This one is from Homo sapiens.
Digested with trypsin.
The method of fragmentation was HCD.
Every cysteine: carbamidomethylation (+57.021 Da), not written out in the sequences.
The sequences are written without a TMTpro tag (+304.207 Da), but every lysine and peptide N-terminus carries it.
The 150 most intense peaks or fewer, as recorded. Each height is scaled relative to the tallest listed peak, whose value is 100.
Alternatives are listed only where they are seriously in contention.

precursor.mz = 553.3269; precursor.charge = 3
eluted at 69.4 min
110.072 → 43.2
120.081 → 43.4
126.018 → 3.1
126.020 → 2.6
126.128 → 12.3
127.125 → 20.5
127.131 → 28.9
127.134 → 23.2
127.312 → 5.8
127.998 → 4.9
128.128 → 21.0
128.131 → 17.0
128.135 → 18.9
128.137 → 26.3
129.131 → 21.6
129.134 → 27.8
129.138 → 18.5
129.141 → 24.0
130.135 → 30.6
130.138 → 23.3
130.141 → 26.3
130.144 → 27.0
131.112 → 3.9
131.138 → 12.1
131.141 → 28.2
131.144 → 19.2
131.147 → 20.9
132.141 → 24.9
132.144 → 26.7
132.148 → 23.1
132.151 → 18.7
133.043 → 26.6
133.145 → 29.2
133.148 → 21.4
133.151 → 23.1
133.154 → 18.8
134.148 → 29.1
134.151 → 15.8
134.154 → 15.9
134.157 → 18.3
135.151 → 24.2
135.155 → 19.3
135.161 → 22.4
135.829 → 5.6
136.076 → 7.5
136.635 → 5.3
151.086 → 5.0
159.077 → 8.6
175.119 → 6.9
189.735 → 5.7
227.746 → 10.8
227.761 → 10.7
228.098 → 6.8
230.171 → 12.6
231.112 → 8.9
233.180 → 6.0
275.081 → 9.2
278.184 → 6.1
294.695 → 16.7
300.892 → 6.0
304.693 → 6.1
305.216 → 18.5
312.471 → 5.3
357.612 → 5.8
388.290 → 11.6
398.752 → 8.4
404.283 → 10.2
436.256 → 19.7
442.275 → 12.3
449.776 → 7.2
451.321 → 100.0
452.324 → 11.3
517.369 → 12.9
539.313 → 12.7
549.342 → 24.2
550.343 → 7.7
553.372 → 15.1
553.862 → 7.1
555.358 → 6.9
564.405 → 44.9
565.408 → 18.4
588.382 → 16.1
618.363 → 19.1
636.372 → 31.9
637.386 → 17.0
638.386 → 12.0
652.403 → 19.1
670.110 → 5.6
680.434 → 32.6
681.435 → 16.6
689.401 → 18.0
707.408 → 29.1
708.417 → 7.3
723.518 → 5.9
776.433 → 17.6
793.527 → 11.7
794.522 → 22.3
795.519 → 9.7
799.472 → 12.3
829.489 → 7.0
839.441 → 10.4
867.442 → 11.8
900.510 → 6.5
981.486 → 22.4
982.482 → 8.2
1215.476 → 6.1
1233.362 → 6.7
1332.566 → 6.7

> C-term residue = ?
Lysine, written K.

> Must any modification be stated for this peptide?
Modifications to report: none.

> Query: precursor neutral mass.
1656.959 Da, which is the difference m/z − 1.00728 multiplied by 3.

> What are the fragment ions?
451.321 (y1 +K); 564.405 (y2 +L); 436.256 (b1 +M); 549.342 (b2 +L); 636.372 (b3 +S); 707.408 (b4 +A); 867.442 (b5 +C); 981.486 (b6 +N); 618.363 (b3-H2O); 689.401 (b4-H2O); 839.441 (a5); 829.489 (precursor(2+)); 133.043 (immonium C(cam)); 305.216 (tag ion); 126.128 (reporter); 127.125 (reporter); 127.131 (reporter); 127.134 (reporter); 128.128 (reporter); 128.131 (reporter); 128.135 (reporter); 128.137 (reporter); 129.131 (reporter); 129.134 (reporter); 129.138 (reporter); 129.141 (reporter); 130.135 (reporter); 130.138 (reporter); 130.141 (reporter); 130.144 (reporter); 131.138 (reporter); 131.141 (reporter); 131.144 (reporter); 131.147 (reporter); 132.141 (reporter); 132.144 (reporter); 132.148 (reporter); 132.151 (reporter); 133.145 (reporter); 133.148 (reporter); 133.151 (reporter); 133.154 (reporter); 134.148 (reporter); 134.151 (reporter); 134.154 (reporter); 134.157 (reporter); 135.151 (reporter); 135.155 (reporter); 135.161 (reporter); 452.324 (y1 iso1); 550.343 (b2 iso1); 565.408 (y2 iso1); 708.417 (b4 iso1); 982.482 (b6 iso1)

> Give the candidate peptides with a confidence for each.
MLSACNLLK (confidence 99%)

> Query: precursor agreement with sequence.
Taking 553.3257 as the calculated m/z, the error equals +2.2 ppm.

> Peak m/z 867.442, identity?
Ion b5 is the peak at m/z 867.442: the first 5 residues (MLSAC), charge 1+.

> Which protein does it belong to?
KN motif and ankyrin repeat domain-containing protein 1 (KANK1, Q14678), residues 1089 to 1097.